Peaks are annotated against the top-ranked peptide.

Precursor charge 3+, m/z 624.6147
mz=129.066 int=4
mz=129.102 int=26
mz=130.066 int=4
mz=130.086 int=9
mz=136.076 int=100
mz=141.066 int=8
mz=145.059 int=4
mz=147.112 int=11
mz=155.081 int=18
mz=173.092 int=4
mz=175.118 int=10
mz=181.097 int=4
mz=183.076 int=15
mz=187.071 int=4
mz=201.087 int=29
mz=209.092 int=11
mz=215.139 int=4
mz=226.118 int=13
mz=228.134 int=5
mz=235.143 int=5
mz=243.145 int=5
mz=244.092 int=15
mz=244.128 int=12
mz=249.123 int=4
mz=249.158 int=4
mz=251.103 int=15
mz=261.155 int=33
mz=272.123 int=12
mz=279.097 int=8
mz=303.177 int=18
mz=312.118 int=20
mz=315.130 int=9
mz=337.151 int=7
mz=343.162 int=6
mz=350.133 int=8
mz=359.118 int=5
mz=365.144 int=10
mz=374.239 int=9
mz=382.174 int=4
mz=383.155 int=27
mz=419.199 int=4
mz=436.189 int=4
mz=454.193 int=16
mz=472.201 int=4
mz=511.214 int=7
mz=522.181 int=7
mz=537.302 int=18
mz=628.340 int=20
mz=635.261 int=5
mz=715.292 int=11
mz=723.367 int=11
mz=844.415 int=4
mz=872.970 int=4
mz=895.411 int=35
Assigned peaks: y1 +K (147.112) | y2 +N (261.155) | y3 +I (374.239) | y4 +Y (537.302) | y6 +AD (723.367) | y8 +GD (895.411) | b2 +EA (201.087) | b5 +EAA (472.201) | b8 +GAD (715.292) | y1-H2O (129.102) | y1-NH3 (130.086) | y2-H2O (243.145) | y2-NH3 (244.128) | b2-H2O (183.076) | b3-H2O (312.118) | b4-H2O (383.155) | b5-H2O (454.193) | b6-H2O (511.214) | a2 (173.092) | AG internal (129.066) | AD internal (187.071) | IN internal (228.134) | GAD internal (244.092) | DY-CO internal (251.103) | AEA internal (272.123) | DY internal (279.097) | AGAD internal (315.130) | AEAA internal (343.162) | ADY internal (350.133) | GDAD internal (359.118) | imm(Y) (136.076)
Leading candidate: EAEAAGADYVGDADYINK (confidence 99%)
Mods: none
Elemental formula: C80H118N20O32
Precursor mass error: +0.1 ppm
Bond coverage: 9 of 17
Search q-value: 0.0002
From protein: Large ribosomal subunit protein uL1 (rplA, A0A0B6AP25)
Position in protein: 86-103
Taxon: Priestia megaterium
Measured neutral mass: 1870.822 Da
Residues the ladder does not order: E1-A2, E3-A5, G6-D8, Y9-V10, G11-D12, A13-D14

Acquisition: The biological source of the sample is Priestia megaterium NBRC 15308 = ATCC 14581. Proteomic analysis of Priestia megaterium cells on a Q Exactive mass spectrometer. Conditions of this sample: strain: NBRC 15308 (ATCC 14581). The protein sample was treated with trypsin for digestion. Measured on Q Exactive.